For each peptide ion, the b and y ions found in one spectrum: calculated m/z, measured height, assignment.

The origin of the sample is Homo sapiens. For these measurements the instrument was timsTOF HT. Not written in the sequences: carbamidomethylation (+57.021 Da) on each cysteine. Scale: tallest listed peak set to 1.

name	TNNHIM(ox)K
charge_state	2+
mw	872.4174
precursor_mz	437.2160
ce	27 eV
MZ | Abundance | ion
:-: | :-: | :-:
216.10 | 0.61 | b2
294.15 | 0.99 | y2
330.14 | 0.44 | b3
407.23 | 0.35 | y3
467.20 | 0.68 | b4
544.29 | 0.32 | y4
580.28 | 1.00 | b5
658.33 | 0.35 | y5
727.32 | 0.22 | b6
772.38 | 0.25 | y6

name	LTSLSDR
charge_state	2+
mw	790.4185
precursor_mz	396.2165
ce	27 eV
MZ | Abundance | ion
:-: | :-: | :-:
290.15 | 0.06 | y2
377.18 | 0.26 | y3
490.26 | 0.36 | y4
577.29 | 1.00 | y5
617.31 | 0.04 | b6
678.34 | 0.49 | y6

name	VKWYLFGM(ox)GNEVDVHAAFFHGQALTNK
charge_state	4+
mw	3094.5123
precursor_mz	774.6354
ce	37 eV
MZ | Abundance | ion
:-: | :-: | :-:
261.16 | 0.35 | y2
362.20 | 1.00 | y3
414.25 | 0.39 | b3
434.74 | 0.39 | y8++
546.32 | 0.36 | y5
577.31 | 0.40 | b4
606.80 | 0.43 | b10++
652.84 | 0.54 | y12++
671.32 | 0.25 | b11++
690.40 | 0.21 | b5
721.37 | 0.34 | y13++
731.40 | 0.43 | y7
770.90 | 0.27 | y14++
837.47 | 0.40 | b6
896.43 | 0.31 | b15++
942.47 | 0.39 | y17++
1028.01 | 0.33 | y19++
1130.03 | 0.37 | y21++
1203.57 | 0.40 | y22++
1211.58 | 0.34 | b21++
1260.11 | 0.31 | y23++

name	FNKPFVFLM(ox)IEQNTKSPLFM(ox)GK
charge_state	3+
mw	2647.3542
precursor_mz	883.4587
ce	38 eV
MZ | Abundance | ion
:-: | :-: | :-:
262.12 | 0.56 | b2
390.21 | 0.32 | b3
498.24 | 0.38 | y4
633.83 | 0.45 | y11++
691.86 | 0.43 | b11++
698.35 | 0.30 | y12++
708.37 | 0.36 | y6
733.40 | 0.20 | b6
795.41 | 0.36 | y7
828.41 | 0.44 | y14++
884.95 | 0.59 | y15++
958.49 | 0.38 | y16++
993.56 | 0.68 | b8
1008.02 | 0.25 | y17++
1081.55 | 0.48 | y18++
1130.08 | 1.00 | y19++
1149.60 | 0.27 | b19++
1194.13 | 0.36 | y20++
1266.65 | 0.24 | y11

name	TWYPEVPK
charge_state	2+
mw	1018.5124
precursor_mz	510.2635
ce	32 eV
MZ | Abundance | ion
:-: | :-: | :-:
244.17 | 1.00 | y2
288.13 | 0.49 | b2
343.23 | 0.46 | y3
569.33 | 0.59 | y5
732.39 | 0.94 | y6
918.47 | 0.24 | y7

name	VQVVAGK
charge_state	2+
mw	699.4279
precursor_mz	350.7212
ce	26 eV
MZ | Abundance | ion
:-: | :-: | :-:
204.13 | 0.29 | y2
228.13 | 0.20 | b2
275.17 | 0.82 | y3
327.20 | 0.08 | b3
374.24 | 1.00 | y4
426.27 | 0.05 | b4
473.31 | 0.85 | y5
554.33 | 0.06 | b6
601.37 | 0.13 | y6

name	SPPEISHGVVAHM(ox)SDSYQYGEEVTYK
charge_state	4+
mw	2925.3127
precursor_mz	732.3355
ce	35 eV
MZ | Abundance | ion
:-: | :-: | :-:
310.18 | 0.17 | y2
411.19 | 0.15 | b4
411.22 | 0.44 | y3
494.73 | 0.46 | y8++
510.29 | 0.59 | y4
606.31 | 0.64 | b12++
639.33 | 0.24 | y5
640.30 | 0.49 | y10++
679.83 | 0.31 | b13++
723.35 | 0.39 | b14++
748.36 | 0.17 | b7
768.38 | 0.13 | y6
780.86 | 0.41 | b15++
805.38 | 0.22 | b8
824.38 | 0.62 | b16++
825.40 | 1.00 | y7
904.45 | 0.22 | b9
905.91 | 0.45 | b17++
969.94 | 0.37 | b18++
988.46 | 0.55 | y8
1051.47 | 0.33 | b19++
1089.99 | 0.21 | y19++
1116.52 | 0.13 | y9
1144.50 | 0.19 | b21++
1158.52 | 0.34 | y20++
1209.02 | 0.31 | b22++
1258.56 | 0.38 | b23++
1258.57 | 0.30 | y22++
1279.58 | 0.17 | y10
1445.68 | 0.15 | b14
1568.68 | 0.14 | y13

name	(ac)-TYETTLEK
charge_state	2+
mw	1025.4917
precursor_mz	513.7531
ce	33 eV
MZ | Abundance | ion
:-: | :-: | :-:
276.16 | 0.27 | y2
389.24 | 0.77 | y3
436.17 | 0.37 | b3
490.29 | 0.40 | y4
591.33 | 1.00 | y5
720.38 | 0.64 | y6
883.44 | 0.44 | y7

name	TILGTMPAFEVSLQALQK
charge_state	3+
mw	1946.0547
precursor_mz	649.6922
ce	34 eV
MZ | Abundance | ion
:-: | :-: | :-:
459.29 | 0.73 | y4
587.35 | 1.00 | y5
617.33 | 0.63 | b6
665.87 | 0.94 | y12++
700.44 | 0.83 | y6
787.47 | 0.94 | y7
1233.68 | 0.73 | y11

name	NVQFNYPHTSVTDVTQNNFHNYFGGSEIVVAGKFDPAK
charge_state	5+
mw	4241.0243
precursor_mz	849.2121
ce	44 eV
MZ | Abundance | ion
:-: | :-: | :-:
214.12 | 0.33 | b2
315.20 | 0.47 | y3
342.18 | 0.49 | b3
417.23 | 0.84 | y8++
430.23 | 0.17 | y4
466.76 | 0.36 | y9++
489.25 | 0.49 | b4
500.74 | 0.21 | b8++
572.84 | 0.31 | y11++
577.30 | 0.43 | y5
603.29 | 0.42 | b5
637.36 | 0.32 | y12++
644.31 | 0.28 | b11++
705.39 | 0.39 | y6
762.41 | 1.00 | y7
766.35 | 0.24 | b6
833.45 | 0.61 | y8
892.96 | 0.41 | y17++
932.52 | 0.61 | y9
1018.52 | 0.31 | y19++
1030.48 | 0.17 | b18++
1031.59 | 0.37 | y10
1188.54 | 0.26 | b10
1320.65 | 0.25 | y24++
1485.17 | 0.29 | b26++

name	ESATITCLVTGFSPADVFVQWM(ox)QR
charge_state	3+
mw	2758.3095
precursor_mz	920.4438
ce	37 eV
MZ | Abundance | ion
:-: | :-: | :-:
636.29 | 0.23 | y4
696.84 | 0.52 | y11++
740.36 | 1.00 | y12++
763.33 | 0.39 | b7
764.35 | 0.39 | y5
863.42 | 0.25 | y6
1010.49 | 0.36 | y7
1109.56 | 0.36 | y8
1650.77 | 0.55 | b16

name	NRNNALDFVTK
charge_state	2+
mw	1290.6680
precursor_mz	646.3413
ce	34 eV
MZ | Abundance | ion
:-: | :-: | :-:
248.16 | 0.39 | y2
271.15 | 0.11 | b2
347.23 | 0.19 | y3
385.19 | 0.12 | b3
494.30 | 0.21 | y4
499.24 | 0.08 | b4
570.27 | 0.17 | b5
609.32 | 0.10 | y5
683.36 | 0.45 | b6
722.41 | 0.13 | y6
793.45 | 0.12 | y7
798.39 | 1.00 | b7
945.45 | 0.14 | b8
1021.53 | 0.10 | y9
1044.52 | 0.30 | b9
1145.57 | 0.20 | b10

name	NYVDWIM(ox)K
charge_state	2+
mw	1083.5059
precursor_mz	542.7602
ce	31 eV
MZ | Abundance | ion
:-: | :-: | :-:
278.11 | 0.13 | b2
294.15 | 0.60 | y2
377.18 | 0.11 | b3
407.23 | 0.42 | y3
492.21 | 0.44 | b4
593.31 | 0.28 | y4
678.29 | 0.22 | b5
708.34 | 1.00 | y5
807.41 | 0.47 | y6
938.41 | 0.15 | b7
970.47 | 0.12 | y7

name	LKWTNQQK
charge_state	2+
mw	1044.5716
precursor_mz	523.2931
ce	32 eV
MZ | Abundance | ion
:-: | :-: | :-:
242.19 | 0.74 | b2
403.23 | 0.36 | y3
428.27 | 0.52 | b3
517.27 | 0.34 | y4
618.32 | 0.84 | y5
643.36 | 0.88 | b5
771.41 | 0.30 | b6
804.40 | 1.00 | y6
932.49 | 0.35 | y7